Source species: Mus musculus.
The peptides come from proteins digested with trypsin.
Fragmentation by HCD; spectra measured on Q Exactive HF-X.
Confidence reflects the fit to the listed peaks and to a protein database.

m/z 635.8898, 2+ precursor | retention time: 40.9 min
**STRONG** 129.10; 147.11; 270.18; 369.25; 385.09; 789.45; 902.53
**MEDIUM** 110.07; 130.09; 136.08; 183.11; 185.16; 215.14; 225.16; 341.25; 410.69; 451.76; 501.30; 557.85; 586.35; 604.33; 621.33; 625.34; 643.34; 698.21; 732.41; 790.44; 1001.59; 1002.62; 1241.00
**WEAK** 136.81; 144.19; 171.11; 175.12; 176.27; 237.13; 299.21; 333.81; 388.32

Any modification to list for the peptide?
None.

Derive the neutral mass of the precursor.
1269.765 Da. Working: subtract the proton mass 1.00728 from the m/z, then multiply by 2.

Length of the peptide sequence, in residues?
Peptide length = 13 residues.

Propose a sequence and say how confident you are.
- VGLVIGKGGETIK [almost certain, 99%]

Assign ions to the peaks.
ion	m/z
b_3	270.18
y_8	789.45
y_9	902.53
a_2	129.10
b_4	369.25
y_1	147.11
a_4	341.25
y_6	604.33
y_10++	501.30
y_12++	586.35
y_1-NH3	130.09
y_10	1001.59
y_9++	451.76
y_11++	557.85
internal-TI	215.14
y_7	732.41
internal-IGK	299.21
internal-GL	171.11

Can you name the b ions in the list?
b3 and b4.

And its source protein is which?
Far upstream element (FUSE) binding protein 3 (Fubp3, Q3TIX6), residues 174 to 186.

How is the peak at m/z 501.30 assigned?
At m/z 501.30 the ion is y_10++, which denotes the last 10 residues (VIGKGGETIK), charge 2+.